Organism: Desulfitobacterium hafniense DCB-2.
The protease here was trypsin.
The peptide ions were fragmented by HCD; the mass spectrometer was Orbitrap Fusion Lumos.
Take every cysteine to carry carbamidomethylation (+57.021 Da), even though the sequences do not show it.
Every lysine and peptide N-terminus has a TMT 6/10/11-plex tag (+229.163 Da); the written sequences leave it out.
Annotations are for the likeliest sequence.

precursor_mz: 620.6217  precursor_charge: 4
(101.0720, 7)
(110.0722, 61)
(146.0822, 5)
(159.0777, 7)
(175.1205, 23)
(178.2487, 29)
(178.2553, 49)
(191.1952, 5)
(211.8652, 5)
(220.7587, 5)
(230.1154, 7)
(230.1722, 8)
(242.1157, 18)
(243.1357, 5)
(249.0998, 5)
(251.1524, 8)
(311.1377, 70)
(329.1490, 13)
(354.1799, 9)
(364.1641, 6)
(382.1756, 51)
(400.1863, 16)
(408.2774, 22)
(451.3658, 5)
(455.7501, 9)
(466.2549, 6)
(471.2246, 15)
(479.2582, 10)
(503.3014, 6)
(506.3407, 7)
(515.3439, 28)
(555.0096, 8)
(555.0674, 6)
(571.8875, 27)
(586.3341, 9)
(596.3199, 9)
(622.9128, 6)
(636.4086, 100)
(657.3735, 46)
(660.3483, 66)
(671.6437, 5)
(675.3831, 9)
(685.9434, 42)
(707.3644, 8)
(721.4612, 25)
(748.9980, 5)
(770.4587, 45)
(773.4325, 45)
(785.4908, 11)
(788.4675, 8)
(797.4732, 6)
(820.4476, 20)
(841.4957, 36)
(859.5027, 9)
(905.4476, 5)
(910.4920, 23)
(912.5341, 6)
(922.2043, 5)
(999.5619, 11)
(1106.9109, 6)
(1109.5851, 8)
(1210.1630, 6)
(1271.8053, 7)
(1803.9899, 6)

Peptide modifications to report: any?
No, nothing to report.

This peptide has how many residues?
18 amino acid residues.

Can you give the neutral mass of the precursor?
2478.458 Da, i.e. (m/z − 1.00728) × 4.

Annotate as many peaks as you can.
175.1205 y1 +R, 660.3483 y6, 773.4325 y7 +L, 910.4920 y8 +H, 455.7501 y8^2, 1109.5851 y10 +AQ, 408.2774 b3^2 +KID, 515.3439 b5^2 +LT, 571.8875 b6^2 +L, 1271.8053 b7 +E, 636.4086 b7^2, 685.9434 b8^2 +V, 721.4612 b9^2 +A, 785.4908 b10^2 +Q, 596.3199 y11-17^2, 506.3407 b5-18^2, 243.1357 int(LE), 251.1524 int(HL), 101.0720 immonium Q, 110.0722 immonium H, 230.1722 cleaved tag

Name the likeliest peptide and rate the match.
KIDLTLEVAQHLGNNTVR [0.99]

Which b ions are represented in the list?
b3, b5, b6, b7, b8, b9 and b10.

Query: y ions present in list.
y1, y6, y7, y8 and y10.

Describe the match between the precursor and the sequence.
Error +10.2 ppm vs. calculated m/z 620.6154.